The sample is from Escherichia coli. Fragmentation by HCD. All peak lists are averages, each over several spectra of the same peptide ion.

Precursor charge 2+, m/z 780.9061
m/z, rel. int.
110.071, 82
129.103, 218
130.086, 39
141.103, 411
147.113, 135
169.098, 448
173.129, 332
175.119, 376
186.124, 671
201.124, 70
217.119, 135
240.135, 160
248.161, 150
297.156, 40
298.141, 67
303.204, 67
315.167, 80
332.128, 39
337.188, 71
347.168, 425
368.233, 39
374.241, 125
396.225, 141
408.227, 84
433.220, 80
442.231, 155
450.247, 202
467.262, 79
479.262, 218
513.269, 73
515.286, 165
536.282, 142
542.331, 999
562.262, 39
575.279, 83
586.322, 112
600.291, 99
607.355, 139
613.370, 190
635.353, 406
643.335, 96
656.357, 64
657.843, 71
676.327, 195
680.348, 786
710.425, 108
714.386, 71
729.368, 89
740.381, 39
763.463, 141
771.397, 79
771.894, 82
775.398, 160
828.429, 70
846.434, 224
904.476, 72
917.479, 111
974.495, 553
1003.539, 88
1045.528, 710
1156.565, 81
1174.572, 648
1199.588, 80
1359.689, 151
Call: IVK[Methylthio]EAGAAVTLDGDR - near certain, 99%
Formula: C65H113N19O23S
Theoretical neutral mass: 1559.7977 Da
Identified fragments: 175.119 y1; 347.168 y3; 575.279 y5; 676.327 y6; 775.398 y7; 846.434 y8; 917.479 y9; 974.495 y10; 1045.528 y11; 1174.572 y12; 828.429 y8-H2O; 1156.565 y12-H2O